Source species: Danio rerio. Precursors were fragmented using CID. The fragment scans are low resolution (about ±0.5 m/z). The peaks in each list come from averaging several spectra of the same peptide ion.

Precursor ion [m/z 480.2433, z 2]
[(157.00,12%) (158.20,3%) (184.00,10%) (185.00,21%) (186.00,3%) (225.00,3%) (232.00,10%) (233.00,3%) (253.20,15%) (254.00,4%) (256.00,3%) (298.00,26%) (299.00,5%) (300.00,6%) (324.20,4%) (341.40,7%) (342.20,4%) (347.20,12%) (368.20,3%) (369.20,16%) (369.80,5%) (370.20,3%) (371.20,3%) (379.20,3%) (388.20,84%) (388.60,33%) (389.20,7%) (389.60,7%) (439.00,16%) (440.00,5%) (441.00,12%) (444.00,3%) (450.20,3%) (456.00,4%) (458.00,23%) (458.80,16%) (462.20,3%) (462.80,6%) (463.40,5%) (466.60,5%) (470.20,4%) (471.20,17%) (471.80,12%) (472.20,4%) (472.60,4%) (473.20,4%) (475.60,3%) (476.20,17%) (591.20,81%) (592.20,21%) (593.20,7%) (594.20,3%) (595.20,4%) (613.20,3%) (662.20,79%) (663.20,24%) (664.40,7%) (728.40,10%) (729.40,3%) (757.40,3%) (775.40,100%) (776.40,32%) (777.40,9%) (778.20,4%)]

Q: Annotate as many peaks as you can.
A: 232.00 -> y2+, 347.20 -> y3+, 476.20 -> y4+, 591.20 -> y5+, 662.20 -> y6+, 775.40 -> y7+, 388.20 -> y7++, 185.00 -> b2+, 298.00 -> b3+, 369.20 -> b4+, 613.20 -> b6+, 728.40 -> b7+, 595.20 -> b6-H2O+, 157.00 -> a2+ or y1-H2O+, 471.20 -> parent-H2O++, 592.20 -> y5+ M+1, 663.20 -> y6+ M+1, 729.40 -> b7+ M+1, 776.40 -> y7+ M+1

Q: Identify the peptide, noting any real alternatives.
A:
1. ALLADEDGR	0.99

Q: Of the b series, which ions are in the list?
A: b2, b3, b4, b6 and b7.

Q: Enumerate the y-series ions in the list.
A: y2, y3, y4, y5, y6 and y7.